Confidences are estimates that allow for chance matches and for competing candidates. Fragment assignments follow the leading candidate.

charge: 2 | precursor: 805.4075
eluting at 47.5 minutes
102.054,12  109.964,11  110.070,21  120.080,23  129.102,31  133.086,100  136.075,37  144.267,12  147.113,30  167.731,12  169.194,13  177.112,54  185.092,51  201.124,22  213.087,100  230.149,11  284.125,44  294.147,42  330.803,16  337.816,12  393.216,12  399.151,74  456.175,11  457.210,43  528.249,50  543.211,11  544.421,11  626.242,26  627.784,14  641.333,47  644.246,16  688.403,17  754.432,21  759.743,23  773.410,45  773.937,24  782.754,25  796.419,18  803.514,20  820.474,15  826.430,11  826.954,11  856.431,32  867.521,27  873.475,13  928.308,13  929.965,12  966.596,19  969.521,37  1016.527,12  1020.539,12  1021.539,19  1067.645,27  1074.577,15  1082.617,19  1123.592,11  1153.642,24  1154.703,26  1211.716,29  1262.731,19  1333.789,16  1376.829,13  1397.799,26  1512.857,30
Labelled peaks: {"y1": 147.11, "y2": 294.15, "y3": 457.21, "y4": 528.25, "y5": 641.33, "b2": 213.09, "b3": 284.13, "b4": 399.15, "b5": 456.18, "b6": 543.21, "b7": 644.25, "y1-H2O": 129.10, "y2-CH4SO": 230.15, "y3-CH4SO": 393.22, "b7-H2O": 626.24, "a2": 185.09, "precursor-CH4SO²⁺": 773.41, "imm(Y)": 136.08}
Potential peptides:
  PDADGSTVLLLAYM[+15.9949]K [99%]
Chemical formula: C71H116N16O24S
Mass error: -4.0 ppm
Share of listed intensity explained: 41%
Protein match: Rabankyrin-5 (ANKFY1, Q9P2R3)
Residues: 1040-1054
Protein's organism: Homo sapiens
Neutral mass: 1608.800 Da

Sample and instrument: The sample under study is from Homo sapiens. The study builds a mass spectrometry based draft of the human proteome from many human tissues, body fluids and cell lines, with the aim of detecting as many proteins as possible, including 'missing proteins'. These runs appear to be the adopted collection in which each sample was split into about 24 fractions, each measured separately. The protease used was trypsin. Note that fragmentation was by HCD.